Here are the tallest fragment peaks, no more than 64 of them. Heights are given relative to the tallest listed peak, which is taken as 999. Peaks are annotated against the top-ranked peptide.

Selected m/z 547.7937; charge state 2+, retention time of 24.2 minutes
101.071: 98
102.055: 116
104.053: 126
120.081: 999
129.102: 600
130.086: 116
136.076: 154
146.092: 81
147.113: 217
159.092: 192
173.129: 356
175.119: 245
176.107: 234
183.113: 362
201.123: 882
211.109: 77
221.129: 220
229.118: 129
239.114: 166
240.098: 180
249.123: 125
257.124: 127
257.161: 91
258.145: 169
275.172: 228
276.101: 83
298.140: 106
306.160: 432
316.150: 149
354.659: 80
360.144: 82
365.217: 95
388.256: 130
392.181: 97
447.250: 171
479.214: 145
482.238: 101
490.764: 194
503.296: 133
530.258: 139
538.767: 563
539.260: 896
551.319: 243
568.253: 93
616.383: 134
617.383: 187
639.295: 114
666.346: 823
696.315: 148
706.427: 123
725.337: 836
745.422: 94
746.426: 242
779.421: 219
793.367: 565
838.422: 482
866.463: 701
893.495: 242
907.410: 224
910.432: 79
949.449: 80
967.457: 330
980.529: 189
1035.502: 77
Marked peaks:
ion	m/z
y1	147.113
y2	275.172
y3	388.256
y4	551.319
y5	666.346
y7	866.463
b2	229.118
b3	316.150
y1-H2O	129.102
y1-NH3	130.086
y2-H2O	257.161
y2-NH3	258.145
b2-H2O	211.109
b3-H2O	298.140
a1	102.055
a2	201.123
int IDY	392.181
int SIDY	479.214
immonium Q	101.071
immonium Y	136.076
Interpretation: EVSIDYIQK
Chance of being right: 0.99
PTMs: none
Calculated monoisotopic mass: 1093.5655 Da
Precursor error: +6.7 ppm
Bonds covered: 7 of 8
Species: Cellulophaga lytica
Neutral mass: 1093.573 Da

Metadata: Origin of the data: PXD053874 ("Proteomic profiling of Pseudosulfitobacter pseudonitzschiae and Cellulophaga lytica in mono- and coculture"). The study covers Cellulophaga lytica and Pseudosulfitobacter pseudonitzschiae. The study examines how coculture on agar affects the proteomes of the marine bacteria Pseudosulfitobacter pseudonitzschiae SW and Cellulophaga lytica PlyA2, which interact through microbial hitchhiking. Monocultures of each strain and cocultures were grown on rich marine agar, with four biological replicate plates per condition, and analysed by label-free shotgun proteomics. Conditions of this sample: material: cells from agar colonies; medium: RMAR agar (1.2% agar). Proteolysis was carried out with trypsin. These are HCD spectra acquired on Orbitrap Exploris 480.